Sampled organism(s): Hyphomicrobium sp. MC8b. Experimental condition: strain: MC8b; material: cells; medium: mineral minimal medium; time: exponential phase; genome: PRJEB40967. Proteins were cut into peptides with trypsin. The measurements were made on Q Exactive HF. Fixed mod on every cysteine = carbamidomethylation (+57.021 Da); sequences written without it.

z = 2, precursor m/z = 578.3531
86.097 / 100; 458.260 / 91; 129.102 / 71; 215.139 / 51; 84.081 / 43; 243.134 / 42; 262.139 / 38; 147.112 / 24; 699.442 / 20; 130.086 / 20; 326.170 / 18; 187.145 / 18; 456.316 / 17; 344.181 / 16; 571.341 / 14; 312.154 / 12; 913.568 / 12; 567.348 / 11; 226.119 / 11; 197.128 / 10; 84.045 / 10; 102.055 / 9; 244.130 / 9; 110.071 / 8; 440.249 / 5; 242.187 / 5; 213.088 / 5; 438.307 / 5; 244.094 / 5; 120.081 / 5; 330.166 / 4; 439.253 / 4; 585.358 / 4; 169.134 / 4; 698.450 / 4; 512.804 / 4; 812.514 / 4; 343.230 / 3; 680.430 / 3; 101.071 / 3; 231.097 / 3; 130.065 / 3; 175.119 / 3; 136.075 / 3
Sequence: IETIKIPVDK
Conf.: 0.99
PTMs: none | Bond coverage: 7 of 9 | Observed mass: 1154.692 Da | Residues the ladder does not order: I1-E2, P7-V8
Assignments:
imm(L/I) 86.097
y4+ 458.260
y1-H2O+ 129.102
a2+ 215.139
imm(K-NH3) 84.081
b2+ 243.134
y2+ 262.139
y1+ 147.112
y6+ 699.442
y1-NH3+ 130.086
b3-H2O+ 326.170
int TIKI 456.316
b3+ 344.181
y5+ 571.341
int PVD 312.154
y8+ 913.568
b5-H2O+ 567.348
int PV 197.128
imm(E-H2O) 84.045
imm(E) 102.055
y2-H2O+ 244.130
y4-H2O+ 440.249
int IK 242.187
int ET-H2O 213.088
int KIPV 438.307
b4-H2O+ 439.253
b5+ 585.358
int PV-CO 169.134
b6+ 698.450
y9-H2O++ 512.804
y7+ 812.514
int TIK 343.230
b6-H2O+ 680.430
int ET 231.097